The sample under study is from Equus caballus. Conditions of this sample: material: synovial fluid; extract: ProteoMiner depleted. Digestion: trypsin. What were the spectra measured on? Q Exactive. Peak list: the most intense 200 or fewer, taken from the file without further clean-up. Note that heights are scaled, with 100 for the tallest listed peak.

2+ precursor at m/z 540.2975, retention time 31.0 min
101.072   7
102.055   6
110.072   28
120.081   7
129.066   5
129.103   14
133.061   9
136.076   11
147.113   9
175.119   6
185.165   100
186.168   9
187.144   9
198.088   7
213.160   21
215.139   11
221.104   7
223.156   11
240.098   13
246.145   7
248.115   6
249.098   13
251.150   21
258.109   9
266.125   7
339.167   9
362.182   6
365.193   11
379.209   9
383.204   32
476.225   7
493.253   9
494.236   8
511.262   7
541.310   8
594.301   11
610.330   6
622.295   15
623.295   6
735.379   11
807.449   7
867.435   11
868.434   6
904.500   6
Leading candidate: VIEQVQHIN 99%
Mods: none
Formula: C47H78N14O15
Calculated monoisotopic mass: 1078.5771 Da
Mass error: +3.1 ppm
Matched intensity: 65%
Backbone bonds with an ion: 6 of 8
Protein's organism: Equus caballus
Precursor neutral mass: 1078.580 Da
Cleavage: one end was not made by the enzyme
Residues the ladder does not order: V1-I2, E3-Q4
Interpreted peaks: 133.061 = y(1), 246.145 = y(2), 383.204 = y(3), 511.262 = y(4), 610.330 = y(5), 867.435 = y(7), 213.160 = b(2), 365.193 = y(3)-18, 493.253 = y(4)-18, 494.236 = y(4)-17, 185.165 = a(2), 223.156 = HI-28 internal, 240.098 = EQ-18 internal, 251.150 = HI internal, 258.109 = EQ internal, 266.125 = QH internal, 379.209 = QHI internal, 101.072 = Q immonium, 102.055 = E immonium, 110.072 = H immonium, 186.168 = a(2)+i, 868.434 = y(7)+i